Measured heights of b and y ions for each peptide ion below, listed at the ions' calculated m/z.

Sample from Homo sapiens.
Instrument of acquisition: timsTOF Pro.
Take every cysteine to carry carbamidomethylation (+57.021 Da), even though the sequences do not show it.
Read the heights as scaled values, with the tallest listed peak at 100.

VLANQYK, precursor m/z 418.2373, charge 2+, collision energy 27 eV
Peak: 310.176 / 38 <y_2>
Peak: 438.235 / 44 <y_3>
Peak: 552.278 / 43 <y_4>
Peak: 623.315 / 100 <y_5>
Peak: 736.399 / 24 <y_6>

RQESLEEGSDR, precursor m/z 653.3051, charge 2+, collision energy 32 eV
Peak: 377.178 / 73 <y_3>
Peak: 434.199 / 66 <y_4>
Peak: 563.242 / 100 <y_5>
Peak: 614.326 / 57 <b_5>
Peak: 872.411 / 78 <b_7>
Peak: 892.401 / 46 <y_8>
Peak: 1131.491 / 72 <b_10>

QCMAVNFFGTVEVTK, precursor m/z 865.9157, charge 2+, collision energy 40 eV
Peak: 476.271 / 87 <y_4>
Peak: 491.174 / 80 <b_4>
Peak: 590.242 / 63 <b_5>
Peak: 676.388 / 36 <y_6>
Peak: 704.285 / 34 <b_6>
Peak: 733.409 / 63 <y_7>
Peak: 851.354 / 41 <b_7>
Peak: 880.477 / 100 <y_8>
Peak: 1027.546 / 41 <y_9>
Peak: 1141.589 / 88 <y_10>
Peak: 1240.657 / 73 <y_11>
Peak: 1442.735 / 41 <y_13>

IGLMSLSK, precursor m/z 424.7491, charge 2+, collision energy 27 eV
Peak: 347.229 / 52 <y_3>
Peak: 434.261 / 100 <y_4>
Peak: 502.269 / 69 <b_5>
Peak: 565.301 / 62 <y_5>
Peak: 678.385 / 24 <y_6>
Peak: 735.407 / 94 <y_7>

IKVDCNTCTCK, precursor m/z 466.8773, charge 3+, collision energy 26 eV
Peak: 307.143 / 100 <y_2>
Peak: 341.255 / 76 <b_3>
Peak: 408.191 / 64 <y_3>
Peak: 456.282 / 76 <b_4>
Peak: 568.222 / 57 <y_4>
Peak: 616.312 / 60 <b_5>
Peak: 643.270 / 71 <y_10^2+>
Peak: 669.269 / 85 <y_5>
Peak: 783.312 / 67 <y_6>
Peak: 831.403 / 42 <b_7>
Peak: 943.343 / 29 <y_7>

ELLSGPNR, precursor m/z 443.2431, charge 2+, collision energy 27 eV
Peak: 243.134 / 23 <b_2>
Peak: 289.162 / 21 <y_2>
Peak: 386.215 / 17 <y_3>
Peak: 443.236 / 50 <y_4>
Peak: 443.250 / 13 <b_4>
Peak: 530.268 / 74 <y_5>
Peak: 643.352 / 100 <y_6>
Peak: 756.436 / 10 <y_7>

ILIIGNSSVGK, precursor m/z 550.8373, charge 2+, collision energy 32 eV
Peak: 227.175 / 26 <b_2>
Peak: 303.203 / 17 <y_3>
Peak: 340.259 / 22 <b_3>
Peak: 477.267 / 32 <y_5>
Peak: 591.310 / 27 <y_6>
Peak: 648.331 / 100 <y_7>
Peak: 761.415 / 32 <y_8>
Peak: 874.499 / 32 <y_9>
Peak: 987.583 / 23 <y_10>

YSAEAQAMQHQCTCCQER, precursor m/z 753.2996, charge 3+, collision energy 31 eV
Peak: 451.182 / 45 <b_4>
Peak: 522.219 / 32 <b_5>
Peak: 592.251 / 52 <y_4>
Peak: 639.742 / 100 <y_9^2+>
Peak: 804.810 / 58 <y_12^2+>
Peak: 853.329 / 34 <y_6>
Peak: 868.840 / 43 <y_13^2+>
Peak: 968.880 / 41 <y_15^2+>
Peak: 1004.398 / 45 <y_16^2+>
Peak: 1047.914 / 62 <y_17^2+>

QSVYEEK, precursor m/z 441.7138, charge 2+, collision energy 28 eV
Peak: 276.155 / 26 <y_2>
Peak: 405.198 / 94 <y_3>
Peak: 568.261 / 98 <y_4>
Peak: 667.330 / 100 <y_5>
Peak: 736.315 / 48 <b_6>
Peak: 754.362 / 78 <y_6>

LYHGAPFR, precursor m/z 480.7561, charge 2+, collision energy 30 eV
Peak: 419.240 / 29 <y_3>
Peak: 471.235 / 47 <b_4>
Peak: 490.277 / 29 <y_4>
Peak: 542.272 / 14 <b_5>
Peak: 547.299 / 100 <y_5>
Peak: 684.358 / 40 <y_6>
Peak: 847.421 / 19 <y_7>